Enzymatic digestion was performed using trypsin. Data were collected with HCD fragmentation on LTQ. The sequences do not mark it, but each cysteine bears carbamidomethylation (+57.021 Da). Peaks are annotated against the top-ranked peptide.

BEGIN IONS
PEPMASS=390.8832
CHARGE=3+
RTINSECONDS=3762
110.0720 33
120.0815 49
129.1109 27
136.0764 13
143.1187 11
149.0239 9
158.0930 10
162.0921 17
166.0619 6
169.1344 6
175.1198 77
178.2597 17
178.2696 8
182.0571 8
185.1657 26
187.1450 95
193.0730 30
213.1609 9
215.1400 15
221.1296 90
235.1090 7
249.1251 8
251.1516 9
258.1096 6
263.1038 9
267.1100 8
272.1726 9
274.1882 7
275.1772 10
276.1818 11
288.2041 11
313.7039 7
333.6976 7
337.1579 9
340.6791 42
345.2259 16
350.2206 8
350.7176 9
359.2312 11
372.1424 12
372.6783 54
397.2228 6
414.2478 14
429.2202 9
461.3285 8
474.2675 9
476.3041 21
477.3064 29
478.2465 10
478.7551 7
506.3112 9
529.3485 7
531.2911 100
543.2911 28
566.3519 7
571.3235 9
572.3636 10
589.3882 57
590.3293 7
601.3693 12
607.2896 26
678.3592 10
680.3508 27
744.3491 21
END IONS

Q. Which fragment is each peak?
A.
H immonium 110.0720
y(1)-17 158.0930
y(1) 175.1198
a(2) 187.1450
b(2) 215.1400
y(6)-64^2 340.6791
int. VIH 350.2206
y(6)^2 372.6783
y(7)-64^2 397.2228
y(4)-64 414.2478
y(7)^2 429.2202
y(4) 478.2465
y(8)^2 478.7551
y(5)-64 543.2911
y(5) 607.2896
y(6)-64 680.3508
y(6) 744.3491

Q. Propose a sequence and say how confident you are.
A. TLVIHEVM[Oxidation]GR
Certainty: 0.99

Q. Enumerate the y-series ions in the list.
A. y1, y4, y5, y6, y7 and y8.

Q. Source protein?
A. Pyrophosphate--fructose 6-phosphate 1-phosphotransferase (pfk, Q2K6A6), residues 188 to 197.

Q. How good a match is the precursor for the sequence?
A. The expected m/z is 390.8815, making the error +4.3 ppm.

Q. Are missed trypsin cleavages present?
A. None were missed.